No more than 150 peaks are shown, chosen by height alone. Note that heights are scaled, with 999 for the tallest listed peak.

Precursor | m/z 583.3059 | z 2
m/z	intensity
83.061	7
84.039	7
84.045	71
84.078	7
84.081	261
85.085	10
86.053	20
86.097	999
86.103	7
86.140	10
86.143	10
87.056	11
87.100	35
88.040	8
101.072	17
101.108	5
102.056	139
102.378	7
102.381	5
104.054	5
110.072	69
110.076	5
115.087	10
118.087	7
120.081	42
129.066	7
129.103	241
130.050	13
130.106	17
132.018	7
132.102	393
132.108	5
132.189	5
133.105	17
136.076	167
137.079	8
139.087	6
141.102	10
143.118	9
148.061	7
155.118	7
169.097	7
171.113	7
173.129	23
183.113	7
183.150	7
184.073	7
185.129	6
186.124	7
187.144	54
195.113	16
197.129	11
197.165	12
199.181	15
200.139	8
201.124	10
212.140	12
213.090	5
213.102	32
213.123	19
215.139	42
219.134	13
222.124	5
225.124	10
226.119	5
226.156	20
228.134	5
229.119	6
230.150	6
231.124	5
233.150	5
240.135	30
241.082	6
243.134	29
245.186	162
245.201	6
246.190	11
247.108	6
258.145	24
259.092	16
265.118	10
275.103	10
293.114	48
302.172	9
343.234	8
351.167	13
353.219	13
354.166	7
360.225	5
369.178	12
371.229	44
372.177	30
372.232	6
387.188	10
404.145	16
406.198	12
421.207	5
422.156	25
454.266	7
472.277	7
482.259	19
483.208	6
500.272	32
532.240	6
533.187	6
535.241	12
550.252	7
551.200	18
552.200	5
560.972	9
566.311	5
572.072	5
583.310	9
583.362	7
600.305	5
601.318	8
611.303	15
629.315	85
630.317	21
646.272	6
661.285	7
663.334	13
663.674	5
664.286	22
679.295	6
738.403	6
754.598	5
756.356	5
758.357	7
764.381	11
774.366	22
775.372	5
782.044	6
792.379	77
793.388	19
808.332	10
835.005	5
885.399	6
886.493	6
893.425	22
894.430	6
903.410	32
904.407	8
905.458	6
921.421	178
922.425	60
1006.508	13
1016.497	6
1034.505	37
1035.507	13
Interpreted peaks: 86.097 Imm-L/I, 132.102 y1, 84.081 Imm-K-NH3, 921.421 b7, 136.076 Imm-Y, 245.186 y2, 102.056 Imm-E, 629.315 b5, 792.379 b6, 84.045 Imm-E-H2O, 922.425 b7 iso1, 293.114 int. EY, 371.229 b3, 215.139 int. EI-CO, 1034.505 b8, 903.410 b7-H2O, 500.272 b4, 240.135 b2-H2O, 372.177 int. EIE, 243.134 int. EI, 422.156 int. EEY, 258.145 b2, 893.425 a7, 774.366 b6-H2O, 630.317 b5 iso1, 793.388 b6 iso1, 482.259 b4-H2O, 551.200 int. EEYE, 133.105 y1 iso1, 259.092 int. EE, 404.145 int. EEY-H2O, 611.303 b5-H2O, 1006.508 a8, 1035.507 b8 iso1, 353.219 b3-H2O, 406.198 int. YEL, 535.241 int. IEEY, 764.381 a6, 246.190 y2 iso1, 265.118 int. EY-CO, 85.085 Imm-K-NH3 iso1, 225.124 int. EI-H2O, 275.103 int. EY-H2O, 904.407 b7-H2O iso1, 343.234 a3, 601.318 a5, 137.079 Imm-Y iso1, 354.166 int. EIE-H2O, 472.277 a4, 230.150 a2, 894.430 a7 iso1, 372.232 b3 iso1, 241.082 int. EE-H2O, 1016.497 b8-H2O, 552.200 int. EEYE iso1, 101.108 a1, 775.372 b6-H2O iso1
Proposed peptide: KEIEEYELL (99%)
Molecular formula: C53H84N10O19
Mass error: +5.0 ppm
Share of listed intensity explained: 73%
Backbone bonds with an ion: 7 of 8
Precursor neutral mass: 1164.597 Da

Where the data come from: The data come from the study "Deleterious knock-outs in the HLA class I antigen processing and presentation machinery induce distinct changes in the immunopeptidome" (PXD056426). The specimen is from Homo sapiens. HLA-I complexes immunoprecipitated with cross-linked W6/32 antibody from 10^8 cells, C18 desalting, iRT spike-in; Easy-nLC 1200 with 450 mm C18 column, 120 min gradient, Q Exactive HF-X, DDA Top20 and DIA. Proteolytic digestion was not part of the sample preparation. The method of fragmentation was HCD.